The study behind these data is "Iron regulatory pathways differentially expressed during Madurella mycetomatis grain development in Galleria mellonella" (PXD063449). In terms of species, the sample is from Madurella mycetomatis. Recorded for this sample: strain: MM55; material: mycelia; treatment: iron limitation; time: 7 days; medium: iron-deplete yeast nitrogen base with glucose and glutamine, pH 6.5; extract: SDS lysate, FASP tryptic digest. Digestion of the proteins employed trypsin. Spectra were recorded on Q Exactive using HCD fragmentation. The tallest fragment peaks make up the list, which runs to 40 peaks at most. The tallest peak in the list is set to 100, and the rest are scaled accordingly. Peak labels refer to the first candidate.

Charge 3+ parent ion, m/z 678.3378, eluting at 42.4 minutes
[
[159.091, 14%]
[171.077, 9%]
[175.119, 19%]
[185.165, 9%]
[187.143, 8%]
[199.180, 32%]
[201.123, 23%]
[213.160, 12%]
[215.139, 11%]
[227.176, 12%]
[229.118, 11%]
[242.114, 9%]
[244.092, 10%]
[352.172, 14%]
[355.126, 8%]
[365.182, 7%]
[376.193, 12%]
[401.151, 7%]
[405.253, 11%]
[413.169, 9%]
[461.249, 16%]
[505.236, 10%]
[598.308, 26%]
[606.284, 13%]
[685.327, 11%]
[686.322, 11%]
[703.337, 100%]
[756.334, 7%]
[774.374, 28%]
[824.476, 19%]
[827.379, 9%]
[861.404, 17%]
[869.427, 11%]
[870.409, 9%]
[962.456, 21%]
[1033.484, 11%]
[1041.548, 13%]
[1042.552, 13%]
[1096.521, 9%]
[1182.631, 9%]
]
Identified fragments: 175.119 = y1 +R; 376.193 = y3 +SN; 505.236 = y4 +E; 606.284 = y5 +T; 703.337 = y6 +P; 352.172 = y6++; 774.374 = y7 +A; 861.404 = y8 +S; 962.456 = y9 +T; 1033.484 = y10 +A; 227.176 = b2 +LI; 685.327 = y6-H2O; 869.427 = b8-H2O; 870.409 = b8-NH3; 199.180 = a2; 187.143 = int. TL-CO; 215.139 = int. TL; 244.092 = int. QD
Candidate peptides:
1) LIQDQMGTLATSAPTESNR | 0.99
PTMs: none; Formula: C83H141N25O32S; Precursor error: +1.0 ppm; Intensity explained: 57%; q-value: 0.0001; Measured neutral mass: 2031.992 Da; Order not fixed by the main ion series: Q3-L9, S17-N18